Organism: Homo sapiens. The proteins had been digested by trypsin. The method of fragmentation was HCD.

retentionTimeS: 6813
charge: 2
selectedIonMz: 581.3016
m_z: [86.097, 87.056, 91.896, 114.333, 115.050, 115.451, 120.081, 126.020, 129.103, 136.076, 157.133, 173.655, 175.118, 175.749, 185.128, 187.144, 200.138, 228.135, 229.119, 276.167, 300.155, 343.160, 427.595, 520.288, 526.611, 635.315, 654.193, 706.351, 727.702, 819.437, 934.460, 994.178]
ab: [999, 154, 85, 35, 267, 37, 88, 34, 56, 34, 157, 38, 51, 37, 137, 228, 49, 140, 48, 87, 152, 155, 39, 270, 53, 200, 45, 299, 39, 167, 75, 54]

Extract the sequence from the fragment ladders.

The precursor ion at m/z 581.3016 carries charge 2+, so its neutral mass is 1160.589 Da.

With water plus a proton (19.018) as the starting point, the y ladder from the C-terminus reads:
y1 175.118: +156.100 = R
y2 276.167: +101.049 = T
y4 520.288: +244.121 = perhaps F + P, or L/I + M (order unknown)
y5 635.315: +115.027 = D
y6 706.351: +71.036 = A
y7 819.437: +113.086 = L/I
y8 934.460: +115.023 = D
MH+ exceeds the last y ion by 227.14, corresponding to perhaps A + R, or L/I + N, or Q + V (order unknown)

b series, reading in from the N-terminus, initial value a proton (1.007):
b(n) 115.050: +114.043 = possibly N, or G + G
b(n) 228.135: +113.085 = L/I
b(n) 343.160: +115.025 = D

What the steps support is (114.043 Da)LDLAD(244.121 Da)TR; they leave the rest open. I and L are not distinguished.

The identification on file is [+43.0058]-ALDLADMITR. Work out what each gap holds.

- [+43.0058]-A: calculated 114.043, observed 114.043
- MI: calculated 244.125, observed 244.121
Whole peptide: calculated 1160.586 Da, measured 1160.589.

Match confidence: 99%
Assignments:
L/I immonium 86.097
y6 706.351
y4 520.288
b1 115.050
y5 635.315
y7 819.437
internal-LA-CO 157.133
b3 343.160
a1 87.056
internal-DLA 300.155
b2 228.135
internal-LA 185.128
y2 276.167
y8 934.460
y1 175.118
a2 200.138
internal-LD 229.119